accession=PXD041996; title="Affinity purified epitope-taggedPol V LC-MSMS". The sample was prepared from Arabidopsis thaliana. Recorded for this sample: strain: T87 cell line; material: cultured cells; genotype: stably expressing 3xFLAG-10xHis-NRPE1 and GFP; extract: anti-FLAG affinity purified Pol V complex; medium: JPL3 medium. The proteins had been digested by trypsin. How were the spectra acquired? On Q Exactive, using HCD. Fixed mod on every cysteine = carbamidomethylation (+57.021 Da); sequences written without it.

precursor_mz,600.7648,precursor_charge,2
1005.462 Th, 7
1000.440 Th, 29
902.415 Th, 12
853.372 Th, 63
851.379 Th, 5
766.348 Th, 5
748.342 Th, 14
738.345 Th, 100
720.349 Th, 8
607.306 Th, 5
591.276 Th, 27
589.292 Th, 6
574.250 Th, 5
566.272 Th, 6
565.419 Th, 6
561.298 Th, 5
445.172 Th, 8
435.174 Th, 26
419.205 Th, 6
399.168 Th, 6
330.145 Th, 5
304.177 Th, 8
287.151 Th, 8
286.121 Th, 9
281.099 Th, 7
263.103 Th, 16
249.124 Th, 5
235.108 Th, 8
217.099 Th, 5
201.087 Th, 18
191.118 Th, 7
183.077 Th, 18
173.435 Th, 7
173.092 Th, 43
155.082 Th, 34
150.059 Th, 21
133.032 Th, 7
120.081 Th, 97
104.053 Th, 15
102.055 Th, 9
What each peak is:
y(1) +M: 150.059
y(2) +M: 281.099
y(4) +PG: 435.174
y(5) +R: 591.276
y(6) +F: 738.345
y(7) +D: 853.372
y(8) +F: 1000.440
b(2) +EA: 201.087
b(6): 766.348
y(5)-NH3: 574.250
b(2)-H2O: 183.077
b(3)-H2O: 330.145
b(4)-H2O: 445.172
b(6)-H2O: 748.342
b(8)-H2O: 902.415
a(1): 102.055
a(2): 173.092
internal PG: 155.082
internal FD-CO: 235.108
internal FD: 263.103
internal PGM: 286.121
internal FR: 304.177
internal DFR: 419.205
internal FDFR: 566.272
immonium M: 104.053
immonium F: 120.081
Putative peptide: EAFDFRPGMM
Confidence in the match: 99%
Modifications: none
Formula: C53H77N13O15S2
Monoisotopic mass: 1199.5104 Da
Precursor mass error: +3.9 ppm
Share of listed intensity explained: 88%
Bond coverage: 7 of 9
Source protein: S-adenosylmethionine synthase 3 (METK3, Q9SJL8)
Species: Arabidopsis thaliana
Specificity: one end was not made by the enzyme
Stretches of unproven order: E1-A2, P7-G8